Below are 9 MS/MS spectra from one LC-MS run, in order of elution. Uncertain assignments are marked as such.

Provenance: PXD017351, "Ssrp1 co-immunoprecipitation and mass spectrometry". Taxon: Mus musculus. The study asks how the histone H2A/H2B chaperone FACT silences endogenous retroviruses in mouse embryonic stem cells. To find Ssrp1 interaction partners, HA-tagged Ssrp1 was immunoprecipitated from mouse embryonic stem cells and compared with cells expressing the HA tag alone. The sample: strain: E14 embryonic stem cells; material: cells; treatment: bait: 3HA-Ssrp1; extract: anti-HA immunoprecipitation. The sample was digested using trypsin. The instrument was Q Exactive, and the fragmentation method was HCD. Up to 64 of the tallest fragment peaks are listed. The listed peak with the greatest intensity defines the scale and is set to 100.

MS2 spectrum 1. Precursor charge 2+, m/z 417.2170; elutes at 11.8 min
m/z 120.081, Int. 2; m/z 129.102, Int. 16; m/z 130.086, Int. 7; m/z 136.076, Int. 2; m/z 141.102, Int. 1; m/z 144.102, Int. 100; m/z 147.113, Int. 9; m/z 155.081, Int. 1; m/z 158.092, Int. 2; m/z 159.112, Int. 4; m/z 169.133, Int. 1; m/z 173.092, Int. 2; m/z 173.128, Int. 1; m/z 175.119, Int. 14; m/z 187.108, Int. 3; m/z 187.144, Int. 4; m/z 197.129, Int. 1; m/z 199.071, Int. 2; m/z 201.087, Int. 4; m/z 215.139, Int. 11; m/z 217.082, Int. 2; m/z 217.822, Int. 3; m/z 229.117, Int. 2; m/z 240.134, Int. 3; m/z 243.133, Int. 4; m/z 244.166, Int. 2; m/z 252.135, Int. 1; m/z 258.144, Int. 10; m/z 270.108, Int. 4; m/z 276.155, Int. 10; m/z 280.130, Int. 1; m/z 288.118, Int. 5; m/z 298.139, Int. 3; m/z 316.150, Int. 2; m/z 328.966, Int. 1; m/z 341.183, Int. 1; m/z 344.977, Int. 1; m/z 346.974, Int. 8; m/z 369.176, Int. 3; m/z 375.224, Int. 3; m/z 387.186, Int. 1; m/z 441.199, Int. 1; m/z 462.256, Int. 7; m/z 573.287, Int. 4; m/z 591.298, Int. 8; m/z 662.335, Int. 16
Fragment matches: none
What it could be: none found

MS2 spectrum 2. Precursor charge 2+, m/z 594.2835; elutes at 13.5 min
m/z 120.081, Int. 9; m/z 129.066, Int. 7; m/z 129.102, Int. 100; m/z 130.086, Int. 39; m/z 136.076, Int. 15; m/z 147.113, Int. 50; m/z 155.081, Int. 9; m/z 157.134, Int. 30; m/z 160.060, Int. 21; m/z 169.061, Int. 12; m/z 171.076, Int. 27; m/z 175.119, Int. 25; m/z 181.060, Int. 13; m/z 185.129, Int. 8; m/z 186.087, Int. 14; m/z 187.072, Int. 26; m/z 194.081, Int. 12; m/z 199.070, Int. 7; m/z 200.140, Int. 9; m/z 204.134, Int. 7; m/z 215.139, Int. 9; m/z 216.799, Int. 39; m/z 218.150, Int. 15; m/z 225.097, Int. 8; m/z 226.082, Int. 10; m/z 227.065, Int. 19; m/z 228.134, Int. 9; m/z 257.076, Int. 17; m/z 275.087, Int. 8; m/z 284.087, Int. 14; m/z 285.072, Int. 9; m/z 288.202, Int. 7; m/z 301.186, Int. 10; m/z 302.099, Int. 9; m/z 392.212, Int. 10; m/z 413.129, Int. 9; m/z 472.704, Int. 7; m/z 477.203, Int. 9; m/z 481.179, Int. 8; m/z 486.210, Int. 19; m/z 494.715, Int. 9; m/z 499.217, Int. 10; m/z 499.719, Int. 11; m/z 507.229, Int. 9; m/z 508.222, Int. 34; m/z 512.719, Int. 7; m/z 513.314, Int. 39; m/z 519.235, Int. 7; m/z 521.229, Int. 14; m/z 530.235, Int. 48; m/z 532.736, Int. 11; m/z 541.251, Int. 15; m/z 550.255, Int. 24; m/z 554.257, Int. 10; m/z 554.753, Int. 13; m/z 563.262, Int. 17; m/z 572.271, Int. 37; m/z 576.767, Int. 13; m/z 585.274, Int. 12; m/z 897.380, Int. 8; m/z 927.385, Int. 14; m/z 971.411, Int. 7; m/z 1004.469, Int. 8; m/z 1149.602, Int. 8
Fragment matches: none
What it could be: no reliable match

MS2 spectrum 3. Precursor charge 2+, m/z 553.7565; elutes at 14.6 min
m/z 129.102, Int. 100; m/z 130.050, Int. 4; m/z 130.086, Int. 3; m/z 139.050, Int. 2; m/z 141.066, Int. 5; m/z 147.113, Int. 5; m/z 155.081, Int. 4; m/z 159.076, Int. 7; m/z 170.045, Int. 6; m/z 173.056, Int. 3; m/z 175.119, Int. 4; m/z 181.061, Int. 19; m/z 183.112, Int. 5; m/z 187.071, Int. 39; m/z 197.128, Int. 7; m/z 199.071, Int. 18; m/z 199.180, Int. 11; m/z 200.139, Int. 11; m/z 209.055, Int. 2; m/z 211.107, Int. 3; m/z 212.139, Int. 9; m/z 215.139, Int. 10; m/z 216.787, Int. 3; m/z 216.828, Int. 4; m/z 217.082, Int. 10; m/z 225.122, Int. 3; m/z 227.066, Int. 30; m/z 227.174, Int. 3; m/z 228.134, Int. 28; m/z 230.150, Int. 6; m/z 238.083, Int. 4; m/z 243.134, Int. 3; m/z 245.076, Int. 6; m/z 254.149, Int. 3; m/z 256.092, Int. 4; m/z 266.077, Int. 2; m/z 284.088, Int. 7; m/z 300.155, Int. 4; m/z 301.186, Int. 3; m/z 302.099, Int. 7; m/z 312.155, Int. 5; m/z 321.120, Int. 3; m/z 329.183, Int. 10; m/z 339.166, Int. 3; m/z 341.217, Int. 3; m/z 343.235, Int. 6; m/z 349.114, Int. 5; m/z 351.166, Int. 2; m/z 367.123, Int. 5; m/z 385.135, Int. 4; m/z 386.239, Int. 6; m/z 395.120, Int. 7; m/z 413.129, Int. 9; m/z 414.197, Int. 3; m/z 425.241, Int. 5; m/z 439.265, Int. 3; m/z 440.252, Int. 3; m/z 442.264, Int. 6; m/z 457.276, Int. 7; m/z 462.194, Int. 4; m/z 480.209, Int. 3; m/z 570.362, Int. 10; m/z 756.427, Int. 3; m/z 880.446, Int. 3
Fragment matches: none
What it could be: unassigned

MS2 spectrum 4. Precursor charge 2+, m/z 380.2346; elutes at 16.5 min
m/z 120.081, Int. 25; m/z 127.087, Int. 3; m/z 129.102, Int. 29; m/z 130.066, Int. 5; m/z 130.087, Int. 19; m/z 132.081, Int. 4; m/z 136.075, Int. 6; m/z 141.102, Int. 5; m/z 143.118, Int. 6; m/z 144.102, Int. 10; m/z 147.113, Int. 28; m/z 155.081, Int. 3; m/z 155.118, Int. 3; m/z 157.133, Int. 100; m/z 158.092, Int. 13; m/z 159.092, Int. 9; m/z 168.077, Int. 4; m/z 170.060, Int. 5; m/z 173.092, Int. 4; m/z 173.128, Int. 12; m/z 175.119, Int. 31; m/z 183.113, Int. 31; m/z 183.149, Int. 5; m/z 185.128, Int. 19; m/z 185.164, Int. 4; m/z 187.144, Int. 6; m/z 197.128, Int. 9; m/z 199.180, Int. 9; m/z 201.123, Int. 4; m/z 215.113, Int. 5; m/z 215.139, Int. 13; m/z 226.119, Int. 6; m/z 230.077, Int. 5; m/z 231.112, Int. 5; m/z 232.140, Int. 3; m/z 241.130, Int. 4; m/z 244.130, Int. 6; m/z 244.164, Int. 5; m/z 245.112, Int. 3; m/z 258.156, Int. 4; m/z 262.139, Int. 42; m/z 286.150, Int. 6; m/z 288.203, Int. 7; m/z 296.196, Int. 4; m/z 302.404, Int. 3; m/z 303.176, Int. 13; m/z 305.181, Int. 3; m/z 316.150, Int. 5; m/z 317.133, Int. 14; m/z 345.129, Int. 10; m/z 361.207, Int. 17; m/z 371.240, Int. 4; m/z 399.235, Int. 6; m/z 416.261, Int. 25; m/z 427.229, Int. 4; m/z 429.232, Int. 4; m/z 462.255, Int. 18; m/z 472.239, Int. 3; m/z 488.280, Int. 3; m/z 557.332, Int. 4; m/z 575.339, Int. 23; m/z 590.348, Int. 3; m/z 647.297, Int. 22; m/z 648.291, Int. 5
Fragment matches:
mz,ion
129.102,y1-H2O
130.087,y1-NH3
147.113,y1
157.133,a2
185.128,b2
244.130,y2-H2O
245.112,y2-NH3
262.139,y2
316.150,internal-TVD
361.207,y3
429.232,internal-LTVD
462.255,y4
557.332,y5-H2O
575.339,y5
What it could be:
1) AILTVDK, 0.80

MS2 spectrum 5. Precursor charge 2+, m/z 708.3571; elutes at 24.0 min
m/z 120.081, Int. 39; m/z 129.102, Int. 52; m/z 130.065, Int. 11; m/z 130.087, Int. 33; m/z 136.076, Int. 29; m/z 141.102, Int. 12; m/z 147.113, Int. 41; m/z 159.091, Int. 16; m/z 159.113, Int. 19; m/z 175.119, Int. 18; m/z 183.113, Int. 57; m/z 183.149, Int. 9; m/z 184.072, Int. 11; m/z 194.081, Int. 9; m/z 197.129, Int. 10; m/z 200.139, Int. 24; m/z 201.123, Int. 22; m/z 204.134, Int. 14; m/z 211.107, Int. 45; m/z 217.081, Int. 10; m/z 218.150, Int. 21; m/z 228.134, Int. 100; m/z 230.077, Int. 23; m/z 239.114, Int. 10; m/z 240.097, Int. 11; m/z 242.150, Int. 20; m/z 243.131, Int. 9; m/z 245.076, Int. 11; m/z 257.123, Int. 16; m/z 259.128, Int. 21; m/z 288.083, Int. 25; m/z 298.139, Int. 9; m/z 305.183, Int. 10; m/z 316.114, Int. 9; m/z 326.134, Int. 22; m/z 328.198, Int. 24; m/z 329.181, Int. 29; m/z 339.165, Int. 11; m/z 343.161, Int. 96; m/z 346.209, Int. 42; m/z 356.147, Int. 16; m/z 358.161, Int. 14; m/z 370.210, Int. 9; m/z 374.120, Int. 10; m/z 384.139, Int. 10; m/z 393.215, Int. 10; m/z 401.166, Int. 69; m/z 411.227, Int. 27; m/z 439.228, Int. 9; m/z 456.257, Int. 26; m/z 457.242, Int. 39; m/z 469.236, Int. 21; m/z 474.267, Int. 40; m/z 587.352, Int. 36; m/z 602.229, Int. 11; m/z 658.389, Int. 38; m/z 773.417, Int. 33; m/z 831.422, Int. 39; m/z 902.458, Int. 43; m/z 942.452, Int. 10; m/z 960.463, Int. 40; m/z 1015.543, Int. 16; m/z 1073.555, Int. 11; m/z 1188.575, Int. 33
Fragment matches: none
What it could be: no confident match

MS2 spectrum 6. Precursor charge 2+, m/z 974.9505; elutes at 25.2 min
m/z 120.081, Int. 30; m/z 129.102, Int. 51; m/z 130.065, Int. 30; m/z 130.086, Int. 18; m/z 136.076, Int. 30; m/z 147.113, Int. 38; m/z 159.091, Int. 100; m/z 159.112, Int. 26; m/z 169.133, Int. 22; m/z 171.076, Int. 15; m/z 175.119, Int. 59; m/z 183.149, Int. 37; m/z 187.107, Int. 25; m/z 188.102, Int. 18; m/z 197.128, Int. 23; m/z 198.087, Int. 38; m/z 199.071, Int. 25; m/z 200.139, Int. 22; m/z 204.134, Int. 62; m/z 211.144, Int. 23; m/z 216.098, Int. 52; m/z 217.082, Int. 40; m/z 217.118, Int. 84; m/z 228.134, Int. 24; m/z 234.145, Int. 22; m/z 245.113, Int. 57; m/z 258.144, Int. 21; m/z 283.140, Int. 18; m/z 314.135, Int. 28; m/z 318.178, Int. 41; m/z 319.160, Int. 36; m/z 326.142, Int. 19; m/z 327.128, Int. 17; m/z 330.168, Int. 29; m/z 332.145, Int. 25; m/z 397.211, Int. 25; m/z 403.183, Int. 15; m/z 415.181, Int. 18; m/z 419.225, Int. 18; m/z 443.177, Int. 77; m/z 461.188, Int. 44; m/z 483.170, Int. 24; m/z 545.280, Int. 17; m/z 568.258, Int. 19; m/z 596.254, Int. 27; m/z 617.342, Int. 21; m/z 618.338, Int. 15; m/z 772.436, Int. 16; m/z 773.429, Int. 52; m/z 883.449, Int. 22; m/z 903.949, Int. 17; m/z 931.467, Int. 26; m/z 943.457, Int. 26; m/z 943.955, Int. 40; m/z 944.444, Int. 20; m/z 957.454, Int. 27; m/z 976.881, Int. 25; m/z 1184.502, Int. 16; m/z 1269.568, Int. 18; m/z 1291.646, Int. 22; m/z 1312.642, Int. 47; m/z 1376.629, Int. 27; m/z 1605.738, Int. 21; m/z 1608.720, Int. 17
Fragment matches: none
What it could be: unassigned

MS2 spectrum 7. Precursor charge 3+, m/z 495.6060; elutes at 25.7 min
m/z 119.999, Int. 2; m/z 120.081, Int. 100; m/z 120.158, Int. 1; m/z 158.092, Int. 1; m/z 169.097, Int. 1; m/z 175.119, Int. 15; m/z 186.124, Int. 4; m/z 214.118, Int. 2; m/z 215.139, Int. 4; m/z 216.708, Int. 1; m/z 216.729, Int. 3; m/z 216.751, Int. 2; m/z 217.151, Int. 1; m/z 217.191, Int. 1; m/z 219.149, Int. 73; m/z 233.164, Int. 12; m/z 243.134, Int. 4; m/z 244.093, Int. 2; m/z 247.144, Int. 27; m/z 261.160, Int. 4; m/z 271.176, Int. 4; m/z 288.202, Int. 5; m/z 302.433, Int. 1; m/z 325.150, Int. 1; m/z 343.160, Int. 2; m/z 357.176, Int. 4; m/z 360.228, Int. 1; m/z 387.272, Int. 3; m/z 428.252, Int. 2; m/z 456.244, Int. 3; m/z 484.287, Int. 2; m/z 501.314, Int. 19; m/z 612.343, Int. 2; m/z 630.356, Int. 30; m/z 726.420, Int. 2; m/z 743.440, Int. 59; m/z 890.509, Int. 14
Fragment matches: none
What it could be: no reliable match

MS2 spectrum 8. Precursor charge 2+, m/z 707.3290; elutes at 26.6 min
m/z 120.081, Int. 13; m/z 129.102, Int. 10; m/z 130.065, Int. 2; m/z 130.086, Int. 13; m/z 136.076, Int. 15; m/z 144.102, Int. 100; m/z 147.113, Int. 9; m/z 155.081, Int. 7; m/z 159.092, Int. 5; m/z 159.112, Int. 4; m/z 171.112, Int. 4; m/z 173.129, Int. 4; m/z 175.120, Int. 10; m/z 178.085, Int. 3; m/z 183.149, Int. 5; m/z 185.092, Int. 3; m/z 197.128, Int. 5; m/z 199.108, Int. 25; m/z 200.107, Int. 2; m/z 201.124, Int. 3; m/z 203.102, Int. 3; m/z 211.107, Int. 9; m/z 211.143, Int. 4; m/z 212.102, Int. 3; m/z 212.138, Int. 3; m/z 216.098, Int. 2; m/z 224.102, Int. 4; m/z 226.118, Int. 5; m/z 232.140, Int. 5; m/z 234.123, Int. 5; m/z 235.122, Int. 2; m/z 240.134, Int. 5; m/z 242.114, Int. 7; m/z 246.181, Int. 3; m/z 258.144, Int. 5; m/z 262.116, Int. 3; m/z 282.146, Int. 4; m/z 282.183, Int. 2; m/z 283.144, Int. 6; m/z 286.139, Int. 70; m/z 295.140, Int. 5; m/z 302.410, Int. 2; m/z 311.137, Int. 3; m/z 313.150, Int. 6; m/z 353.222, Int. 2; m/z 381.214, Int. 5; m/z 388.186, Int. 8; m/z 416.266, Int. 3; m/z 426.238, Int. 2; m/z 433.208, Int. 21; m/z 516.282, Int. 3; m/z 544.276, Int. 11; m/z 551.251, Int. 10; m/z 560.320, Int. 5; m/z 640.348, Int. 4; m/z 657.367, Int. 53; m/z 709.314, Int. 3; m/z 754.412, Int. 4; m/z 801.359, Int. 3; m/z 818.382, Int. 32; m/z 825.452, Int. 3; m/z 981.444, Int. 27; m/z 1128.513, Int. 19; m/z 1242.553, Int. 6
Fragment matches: none
What it could be: no confident match

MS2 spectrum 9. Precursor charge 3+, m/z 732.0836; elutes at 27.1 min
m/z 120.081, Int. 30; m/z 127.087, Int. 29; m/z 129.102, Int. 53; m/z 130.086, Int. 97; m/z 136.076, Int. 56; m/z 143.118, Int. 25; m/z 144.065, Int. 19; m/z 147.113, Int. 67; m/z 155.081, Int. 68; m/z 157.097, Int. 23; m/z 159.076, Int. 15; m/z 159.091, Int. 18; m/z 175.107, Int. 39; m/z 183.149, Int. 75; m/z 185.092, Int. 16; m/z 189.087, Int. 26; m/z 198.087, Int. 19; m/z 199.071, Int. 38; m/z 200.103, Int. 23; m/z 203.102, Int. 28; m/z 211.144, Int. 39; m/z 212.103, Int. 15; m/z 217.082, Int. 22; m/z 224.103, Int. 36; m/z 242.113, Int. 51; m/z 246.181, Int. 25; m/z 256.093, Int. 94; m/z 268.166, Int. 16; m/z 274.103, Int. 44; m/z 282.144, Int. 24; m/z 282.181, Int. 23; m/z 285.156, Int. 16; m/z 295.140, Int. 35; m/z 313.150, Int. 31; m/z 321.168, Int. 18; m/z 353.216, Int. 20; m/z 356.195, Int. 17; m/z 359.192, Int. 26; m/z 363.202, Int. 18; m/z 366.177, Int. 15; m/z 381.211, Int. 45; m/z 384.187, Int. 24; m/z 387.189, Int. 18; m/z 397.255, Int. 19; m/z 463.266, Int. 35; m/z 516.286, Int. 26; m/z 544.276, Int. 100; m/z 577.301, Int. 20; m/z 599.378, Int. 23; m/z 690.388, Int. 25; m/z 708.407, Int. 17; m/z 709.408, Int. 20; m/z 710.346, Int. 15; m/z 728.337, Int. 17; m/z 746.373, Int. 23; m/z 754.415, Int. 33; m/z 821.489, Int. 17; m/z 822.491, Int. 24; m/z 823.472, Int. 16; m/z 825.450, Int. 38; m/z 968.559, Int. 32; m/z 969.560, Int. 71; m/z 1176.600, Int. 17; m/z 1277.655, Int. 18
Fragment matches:
mz,ion
129.102,y1-H2O
130.086,y1-NH3
143.118,a2
147.113,y1
268.166,b3
599.378,y5
What it could be:
1) IGPILDNSTLQSEVKPILEK, 0.50